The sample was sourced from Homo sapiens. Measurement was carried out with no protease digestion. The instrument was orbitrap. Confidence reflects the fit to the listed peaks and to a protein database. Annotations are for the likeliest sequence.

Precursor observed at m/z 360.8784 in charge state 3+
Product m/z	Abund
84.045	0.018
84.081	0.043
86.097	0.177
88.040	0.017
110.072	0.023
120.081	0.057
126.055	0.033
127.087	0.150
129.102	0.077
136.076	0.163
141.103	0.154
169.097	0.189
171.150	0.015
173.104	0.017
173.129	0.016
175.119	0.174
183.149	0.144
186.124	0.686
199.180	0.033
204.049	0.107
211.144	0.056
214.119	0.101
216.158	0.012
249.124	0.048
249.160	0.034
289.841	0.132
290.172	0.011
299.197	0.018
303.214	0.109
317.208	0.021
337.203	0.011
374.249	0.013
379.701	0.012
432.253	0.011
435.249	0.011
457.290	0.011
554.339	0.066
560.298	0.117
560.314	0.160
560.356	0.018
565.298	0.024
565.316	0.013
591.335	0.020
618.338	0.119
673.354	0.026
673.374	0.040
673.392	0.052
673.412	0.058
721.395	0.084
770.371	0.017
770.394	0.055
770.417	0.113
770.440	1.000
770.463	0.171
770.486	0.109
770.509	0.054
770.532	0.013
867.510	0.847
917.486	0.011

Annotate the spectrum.
- 175.119: y1
- 303.214: y2
- 432.253: y3
- 560.314: y4
- 673.392: y5
- 337.203: y5++
- 867.510: y7
- 289.841: y7+++
- 214.119: b2
- 186.124: a2
- 183.149: int. PI-CO
- 211.144: int. PI
- 565.298: int. PPIQE
- 84.045: imm E-H2O
- 84.081: imm K-NH3
- 86.097: imm L/I

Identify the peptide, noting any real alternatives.
NVPPIQEKR [very strong, 99%]